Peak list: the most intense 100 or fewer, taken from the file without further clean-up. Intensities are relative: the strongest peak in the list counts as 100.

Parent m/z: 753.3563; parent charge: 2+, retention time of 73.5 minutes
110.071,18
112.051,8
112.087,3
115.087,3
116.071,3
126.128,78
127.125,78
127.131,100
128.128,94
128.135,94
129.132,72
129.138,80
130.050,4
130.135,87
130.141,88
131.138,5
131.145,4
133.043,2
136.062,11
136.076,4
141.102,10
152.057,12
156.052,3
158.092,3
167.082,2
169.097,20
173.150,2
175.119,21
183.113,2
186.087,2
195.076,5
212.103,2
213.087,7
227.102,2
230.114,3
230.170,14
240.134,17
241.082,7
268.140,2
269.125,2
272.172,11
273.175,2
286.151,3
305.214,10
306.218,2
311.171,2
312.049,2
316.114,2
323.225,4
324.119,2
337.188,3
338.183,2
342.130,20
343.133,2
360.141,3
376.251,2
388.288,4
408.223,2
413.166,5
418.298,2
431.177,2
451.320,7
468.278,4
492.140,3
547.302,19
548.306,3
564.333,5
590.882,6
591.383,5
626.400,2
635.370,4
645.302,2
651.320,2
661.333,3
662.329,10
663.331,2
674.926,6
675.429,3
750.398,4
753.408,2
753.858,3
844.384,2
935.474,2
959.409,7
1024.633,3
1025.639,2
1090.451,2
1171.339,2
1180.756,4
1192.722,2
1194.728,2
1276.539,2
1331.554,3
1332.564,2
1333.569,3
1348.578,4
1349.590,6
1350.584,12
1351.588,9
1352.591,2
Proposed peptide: [+304.2071]-YC[+57.0215]TDDMLQR, 0.99
Elemental formula: C56[13C]7H101N15[15N]2O21S2; Monoisotopic mass: 1504.6975 Da; Mass error: +0.4 ppm; Matched intensity: 72%; Backbone bonds with an ion: 5 of 8; Protein match: Putative pre-mRNA-splicing factor ATP-dependent RNA helicase DHX32 (DHX32, Q7L7V1); Species: Homo sapiens; Precursor neutral mass: 1504.698 Da
Fragment annotation:
ion	m/z
R-NH3 immonium	112.087
reporter	126.128
reporter	127.125
reporter	127.131
reporter	128.128
reporter	128.135
reporter	129.132
reporter	129.138
reporter	130.135
reporter	130.141
reporter	131.138
reporter	131.145
C(cam) immonium	133.043
Y immonium	136.076
y1-NH3	158.092
y1	175.119
y2-NH3	286.151
tag ion	305.214
tag ion isotope	306.218
b1	468.278
y4	547.302
y4 isotope	548.306
y5-NH3	645.302
y5	662.329
y5 isotope	663.331
b4	844.384
b5	959.409
b6	1090.451

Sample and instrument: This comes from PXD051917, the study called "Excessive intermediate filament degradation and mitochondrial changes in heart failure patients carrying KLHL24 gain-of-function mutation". Origin (species): Homo sapiens. Protease: trypsin. MS2 spectra: HCD, acquired on Orbitrap Exploris 480.